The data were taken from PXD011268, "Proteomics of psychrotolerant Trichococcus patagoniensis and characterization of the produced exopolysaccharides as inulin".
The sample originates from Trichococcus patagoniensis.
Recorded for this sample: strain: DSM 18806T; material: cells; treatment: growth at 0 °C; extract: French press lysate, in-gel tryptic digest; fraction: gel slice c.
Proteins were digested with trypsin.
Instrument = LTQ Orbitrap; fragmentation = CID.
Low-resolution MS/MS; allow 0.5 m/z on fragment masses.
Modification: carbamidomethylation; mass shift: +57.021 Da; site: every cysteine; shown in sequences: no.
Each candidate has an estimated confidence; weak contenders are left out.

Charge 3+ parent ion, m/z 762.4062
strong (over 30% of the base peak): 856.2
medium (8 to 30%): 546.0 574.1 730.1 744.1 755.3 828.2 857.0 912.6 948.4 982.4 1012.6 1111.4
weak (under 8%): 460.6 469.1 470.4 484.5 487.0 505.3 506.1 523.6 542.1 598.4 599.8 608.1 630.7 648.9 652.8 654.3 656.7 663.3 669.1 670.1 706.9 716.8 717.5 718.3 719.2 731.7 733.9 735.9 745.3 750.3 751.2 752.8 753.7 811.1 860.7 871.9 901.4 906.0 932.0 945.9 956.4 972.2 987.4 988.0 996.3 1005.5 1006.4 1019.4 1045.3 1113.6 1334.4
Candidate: FLEAIGMPTTLEQVHLTGATR
Assignment confidence: high, 99%
Close rivals: n/a
Modified residues: none
Elemental formula: C101H165N27O31S
Error: +3.6 ppm
Matched intensity: 45%
Protein: Glycerol dehydrogenase (C8U37_10421, A0A2T5INH3)
Neutral mass: 2284.197 Da
Peak assignments: b5+ (574.1), y12++ (663.3), b7-H2O+ (744.1), y7+ (755.3), y15++ (828.2), y16++ (856.2), y17++ (912.6), y18++ (948.4), y9+ (982.4), b19++ (1005.5), y10+ (1111.4)